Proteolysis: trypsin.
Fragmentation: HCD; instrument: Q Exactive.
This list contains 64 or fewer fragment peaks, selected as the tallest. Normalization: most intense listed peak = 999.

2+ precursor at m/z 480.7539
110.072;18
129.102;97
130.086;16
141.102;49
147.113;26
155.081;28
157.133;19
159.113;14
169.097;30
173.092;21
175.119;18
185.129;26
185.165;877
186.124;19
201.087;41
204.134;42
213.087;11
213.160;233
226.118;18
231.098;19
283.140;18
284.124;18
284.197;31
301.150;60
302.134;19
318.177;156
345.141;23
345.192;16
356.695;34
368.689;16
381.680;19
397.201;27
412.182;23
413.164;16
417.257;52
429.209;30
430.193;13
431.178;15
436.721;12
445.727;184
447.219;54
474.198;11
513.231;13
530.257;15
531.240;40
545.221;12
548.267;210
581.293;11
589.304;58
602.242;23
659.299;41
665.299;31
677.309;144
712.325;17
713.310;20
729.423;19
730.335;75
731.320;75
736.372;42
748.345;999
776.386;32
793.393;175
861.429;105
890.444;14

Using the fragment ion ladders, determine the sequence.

The 2+ precursor ion, m/z 480.7539, has neutral mass 959.493 Da.

y ladder from the C-terminus, baseline water + proton = 19.018:
y1 147.113: +128.095 = K
y2 204.134: +57.021 = G
y3 318.177: +114.043 = N
y4 447.219: +129.042 = E
y5 548.267: +101.048 = T
y6 677.309: +129.042 = E
y7 748.345: +71.036 = A
y8 861.429: +113.084 = L/I
Subtracting the last y ion from MH+: 99.07 = V

b fragments, read from the N-terminus, starting with one proton (1.007):
b2 213.160: +212.153 = a gap, perhaps L/I + V
b3 284.197: +71.037 = A

VIAETENGK is the matched peptide, and its calculated mass is 959.492 Da. The steps do not tell L from I, so the letters chosen there are not shown by the ladders.

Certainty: 99%
Marked peaks: y1-H2O (129.102), y1-NH3 (130.086), y1 (147.113), internal IA-CO (157.133), internal AE-CO (173.092), internal IA (185.129), a2 (185.165), y2-H2O (186.124), internal AE (201.087), y2 (204.134), internal ET-H2O (213.087), b2 (213.160), internal ET (231.098), internal AET-H2O (284.124), b3 (284.197), y3-NH3 (301.150), internal AET (302.134), y3 (318.177), internal TEN (345.141), y4-H2O (429.209), y4-NH3 (430.193), internal AETE (431.178), y4 (447.219), y5-H2O (530.257), y5-NH3 (531.240), y5 (548.267), y6-H2O (659.299), y6 (677.309), y7-H2O (730.335), y7-NH3 (731.320), y7 (748.345), y8 (861.429)